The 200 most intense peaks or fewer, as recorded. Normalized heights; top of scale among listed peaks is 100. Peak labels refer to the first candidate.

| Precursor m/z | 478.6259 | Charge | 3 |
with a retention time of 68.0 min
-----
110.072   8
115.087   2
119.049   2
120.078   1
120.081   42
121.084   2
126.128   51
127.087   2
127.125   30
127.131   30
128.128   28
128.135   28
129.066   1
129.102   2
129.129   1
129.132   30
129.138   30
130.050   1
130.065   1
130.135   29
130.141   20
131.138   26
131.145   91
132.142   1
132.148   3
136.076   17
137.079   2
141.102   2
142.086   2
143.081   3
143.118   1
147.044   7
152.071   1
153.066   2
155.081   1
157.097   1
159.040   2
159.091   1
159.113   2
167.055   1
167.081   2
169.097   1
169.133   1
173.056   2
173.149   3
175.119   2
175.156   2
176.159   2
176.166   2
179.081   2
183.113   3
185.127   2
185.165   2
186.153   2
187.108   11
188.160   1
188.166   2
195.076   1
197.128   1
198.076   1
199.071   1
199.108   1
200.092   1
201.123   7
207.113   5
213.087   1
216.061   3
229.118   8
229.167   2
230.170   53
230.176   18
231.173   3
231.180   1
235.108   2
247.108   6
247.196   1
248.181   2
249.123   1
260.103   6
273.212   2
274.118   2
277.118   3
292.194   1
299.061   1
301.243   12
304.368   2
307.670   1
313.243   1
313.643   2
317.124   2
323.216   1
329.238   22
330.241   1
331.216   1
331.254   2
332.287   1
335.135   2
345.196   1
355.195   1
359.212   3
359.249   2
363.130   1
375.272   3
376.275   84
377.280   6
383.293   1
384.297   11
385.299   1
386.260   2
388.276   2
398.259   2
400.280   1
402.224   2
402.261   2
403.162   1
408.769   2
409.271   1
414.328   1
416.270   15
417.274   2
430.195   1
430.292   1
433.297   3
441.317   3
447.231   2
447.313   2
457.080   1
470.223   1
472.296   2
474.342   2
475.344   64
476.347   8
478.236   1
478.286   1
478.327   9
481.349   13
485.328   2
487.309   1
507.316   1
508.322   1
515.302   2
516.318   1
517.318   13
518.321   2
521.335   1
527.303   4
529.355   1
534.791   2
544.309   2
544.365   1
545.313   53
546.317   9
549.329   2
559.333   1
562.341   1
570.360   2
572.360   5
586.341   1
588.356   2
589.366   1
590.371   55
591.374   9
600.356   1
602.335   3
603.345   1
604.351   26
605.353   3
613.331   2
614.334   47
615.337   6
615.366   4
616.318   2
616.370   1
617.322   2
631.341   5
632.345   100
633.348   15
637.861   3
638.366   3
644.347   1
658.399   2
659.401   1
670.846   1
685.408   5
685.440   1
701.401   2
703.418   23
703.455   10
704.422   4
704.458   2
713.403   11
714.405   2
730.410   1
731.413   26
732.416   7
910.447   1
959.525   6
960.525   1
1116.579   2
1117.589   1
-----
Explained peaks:
126.128: reporter
127.125: reporter
127.131: reporter
128.128: reporter
128.135: reporter
129.129: reporter
129.132: reporter
129.138: reporter
130.135: reporter
130.141: reporter
131.138: reporter
131.145: reporter
132.142: reporter iso1
132.148: reporter iso1
159.113: SV-CO internal
169.097: SV-H2O internal
187.108: SV internal
201.123: ID-CO internal
229.118: ID internal
230.170: intact tag
231.173: intact tag iso1
301.243: a1+
329.238: b1+
330.241: b1+ iso1
359.249: y1-NH3+
376.275: y1+
377.280: y1+ iso1
388.276: a2+
398.259: b2-H2O+
416.270: b2+
417.274: b2+ iso1
475.344: y2+
476.347: y2+ iso1
517.318: a3+
518.321: a3+ iso1
527.303: b3-H2O+
544.309: y8-H2O++
545.313: b3+
546.317: b3+ iso1
572.360: y3-H2O+
590.371: y3+
591.374: y3+ iso1
604.351: a4+
605.353: a4+ iso1
614.334: b4-H2O+
615.337: b4-H2O+ iso1
632.345: b4+
633.348: b4+ iso1
685.440: y4-H2O+
703.418: a5+
703.455: y4+
704.422: a5+ iso1
704.458: y4+ iso1
713.403: b5-H2O+
714.405: b5-H2O+ iso1
731.413: b5+
732.416: b5+ iso1
959.525: b7+
960.525: b7+ iso1
Peptide call: [+229.1629]-VSESVIDVK[+229.1629]
Match confidence: very strong
Error: +1.1 ppm | Matched intensity: 76% | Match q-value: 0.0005 | Order taken from the database: none

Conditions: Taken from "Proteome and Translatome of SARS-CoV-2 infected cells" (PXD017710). Organism of origin: Homo sapiens. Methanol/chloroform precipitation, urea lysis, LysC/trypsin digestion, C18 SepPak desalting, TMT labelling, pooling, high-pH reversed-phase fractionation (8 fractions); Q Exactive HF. Experimental condition: run type: fraction series; material: cells; fraction: 3. Digest: trypsin. MS instrument: Q Exactive HF | fragmentation: HCD.